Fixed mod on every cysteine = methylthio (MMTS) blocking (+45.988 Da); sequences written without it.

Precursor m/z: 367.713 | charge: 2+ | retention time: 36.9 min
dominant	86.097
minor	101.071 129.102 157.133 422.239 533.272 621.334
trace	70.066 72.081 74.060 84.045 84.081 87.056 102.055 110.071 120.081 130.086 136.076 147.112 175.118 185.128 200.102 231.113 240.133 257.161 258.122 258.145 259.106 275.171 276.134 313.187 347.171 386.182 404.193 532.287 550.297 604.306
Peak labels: y1 +K at 147.112; y3 +GA at 275.171; y4 +F at 422.239; y5 +Q at 550.297; b2 +AI at 185.128; b3 +Q at 313.187; y1-H2O at 129.102; y1-NH3 at 130.086; y3-H2O at 257.161; y3-NH3 at 258.145; y5-NH3 at 533.272; a2 at 157.133; int. QF at 276.134; int. QFGA at 404.193; imm Q-NH3 at 84.045; imm K-NH3 at 84.081; imm L/I at 86.097; imm Q at 101.071; imm F at 120.081
Peptide candidates: {"AIQFGAK": "90%"}
Explained intensity: 77%
Bond coverage: 4 of 6
Source protein: Asparagine synthetase domain-containing protein YML096W (YML096W, Q04489)
Taxon: Saccharomyces cerevisiae
Neutral mass: 733.411 Da
Order not shown by the fragments: A1-I2, G5-A6

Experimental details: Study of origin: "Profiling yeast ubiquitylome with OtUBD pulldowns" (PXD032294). Sample species: Saccharomyces cerevisiae. Sample details: material: whole cell lysate, affinity pulldown eluate; medium: YPD; time: mid-exponential phase. Digestion was done with trypsin. MS/MS acquired on Q Exactive.